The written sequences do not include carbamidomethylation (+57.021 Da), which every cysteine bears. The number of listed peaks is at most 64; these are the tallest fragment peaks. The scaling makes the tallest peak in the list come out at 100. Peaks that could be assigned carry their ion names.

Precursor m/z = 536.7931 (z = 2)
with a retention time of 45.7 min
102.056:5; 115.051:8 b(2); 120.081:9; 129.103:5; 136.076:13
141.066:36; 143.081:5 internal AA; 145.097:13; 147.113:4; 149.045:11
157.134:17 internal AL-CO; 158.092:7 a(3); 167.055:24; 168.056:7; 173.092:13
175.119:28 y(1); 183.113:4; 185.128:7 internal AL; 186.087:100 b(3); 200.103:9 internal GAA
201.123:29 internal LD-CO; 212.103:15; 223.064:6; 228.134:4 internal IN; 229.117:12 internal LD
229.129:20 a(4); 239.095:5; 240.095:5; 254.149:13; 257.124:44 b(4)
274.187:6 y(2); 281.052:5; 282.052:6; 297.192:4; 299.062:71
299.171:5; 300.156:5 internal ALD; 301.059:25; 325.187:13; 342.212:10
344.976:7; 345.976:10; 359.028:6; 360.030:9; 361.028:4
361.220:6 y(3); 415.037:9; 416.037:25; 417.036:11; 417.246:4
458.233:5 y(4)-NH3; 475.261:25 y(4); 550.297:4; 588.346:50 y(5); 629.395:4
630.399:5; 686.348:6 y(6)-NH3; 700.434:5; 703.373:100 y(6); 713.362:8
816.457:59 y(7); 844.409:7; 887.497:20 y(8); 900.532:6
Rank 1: GGAALDINSVR
Reliability: firm
Monoisotopic mass: 1071.5673 Da; Explained intensity: 56%; Measured neutral mass: 1071.572 Da

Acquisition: The biological source of the sample is Chlamydomonas reinhardtii. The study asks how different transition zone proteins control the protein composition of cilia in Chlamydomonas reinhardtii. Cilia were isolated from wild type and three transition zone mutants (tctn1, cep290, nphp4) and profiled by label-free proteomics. The sample: strain: 21gr (CC-1690, mt+); genotype: wild type; material: cilia. For digestion, trypsin was used. Data were collected with HCD fragmentation on Q Exactive HF.